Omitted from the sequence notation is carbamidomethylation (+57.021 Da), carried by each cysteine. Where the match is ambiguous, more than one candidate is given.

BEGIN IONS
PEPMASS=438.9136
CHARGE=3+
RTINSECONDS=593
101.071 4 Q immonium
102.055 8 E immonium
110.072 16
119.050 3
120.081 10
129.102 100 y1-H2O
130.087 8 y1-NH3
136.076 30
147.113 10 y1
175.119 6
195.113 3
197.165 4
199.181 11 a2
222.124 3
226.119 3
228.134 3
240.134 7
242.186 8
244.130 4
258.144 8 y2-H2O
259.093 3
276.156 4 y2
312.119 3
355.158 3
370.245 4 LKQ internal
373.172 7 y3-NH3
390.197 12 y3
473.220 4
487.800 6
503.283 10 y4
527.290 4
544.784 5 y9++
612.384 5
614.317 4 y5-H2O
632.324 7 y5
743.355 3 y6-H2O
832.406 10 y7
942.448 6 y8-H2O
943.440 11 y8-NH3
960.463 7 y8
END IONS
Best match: ILKQAEELNEK
Certainty: 0.99
Formula: C57H99N15O20
Calculated monoisotopic mass: 1313.7191 Da
Precursor error: -0.1 ppm
Backbone bonds with an ion: 8 of 10
From protein: ATP-dependent DNA helicase Q1 (RECQL, P46063)
Observed mass: 1313.719 Da

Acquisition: Organism: Homo sapiens. Sample conditions: material: fibroblast cells; treatment: interleukin 1-beta; extract: nuclear protein fraction; method: data-dependent LC-MS/MS, Q Exactive, label-free. The digestion used trypsin. These are HCD spectra.